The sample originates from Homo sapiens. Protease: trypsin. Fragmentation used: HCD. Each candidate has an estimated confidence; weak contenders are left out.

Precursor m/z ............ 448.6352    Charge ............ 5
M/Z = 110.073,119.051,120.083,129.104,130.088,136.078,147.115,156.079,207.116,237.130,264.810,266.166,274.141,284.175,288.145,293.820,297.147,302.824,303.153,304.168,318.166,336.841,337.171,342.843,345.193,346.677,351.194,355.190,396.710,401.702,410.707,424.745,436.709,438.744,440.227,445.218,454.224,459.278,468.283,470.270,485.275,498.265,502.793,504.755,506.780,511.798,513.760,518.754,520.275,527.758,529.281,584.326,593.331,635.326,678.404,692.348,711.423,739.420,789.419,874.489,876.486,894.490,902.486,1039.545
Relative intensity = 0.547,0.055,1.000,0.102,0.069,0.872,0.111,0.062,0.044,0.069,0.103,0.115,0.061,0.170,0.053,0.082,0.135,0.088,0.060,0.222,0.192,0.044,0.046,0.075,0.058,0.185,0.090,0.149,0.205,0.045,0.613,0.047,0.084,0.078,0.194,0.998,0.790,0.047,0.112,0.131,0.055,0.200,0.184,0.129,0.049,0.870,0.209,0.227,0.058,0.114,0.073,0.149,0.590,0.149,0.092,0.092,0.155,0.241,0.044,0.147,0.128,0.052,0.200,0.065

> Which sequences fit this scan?
RGHFHGQSFYSTRPPSIHK
Estimated confidence: firm, 99%

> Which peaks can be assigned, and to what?
110.073 = H immonium | 120.083 = F immonium | 129.104 = y1-H2O | 130.088 = y1-NH3 | 136.078 = Y immonium | 147.115 = y1 | 266.166 = y2-H2O | 274.141 = b7^3 | 284.175 = y2 | 303.153 = b8^3 | 318.166 = b5^2 | 345.193 = internal-STR | 346.677 = b6^2 | 351.194 = b3 | 401.702 = b7-H2O^2 | 410.707 = b7^2 | 445.218 = b8-H2O^2 | 454.224 = b8^2 | 459.278 = y8-H2O^2 | 468.283 = y8^2 | 470.270 = a4 | 498.265 = b4 | 502.793 = y9-H2O^2 | 511.798 = y9^2 | 518.754 = b9-H2O^2 | 527.758 = b9^2 | 584.326 = y10-H2O^2 | 593.331 = y10^2 | 635.326 = b5 | 678.404 = y6 | 692.348 = b6

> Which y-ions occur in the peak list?
y1, y2, y6, y8, y9 and y10.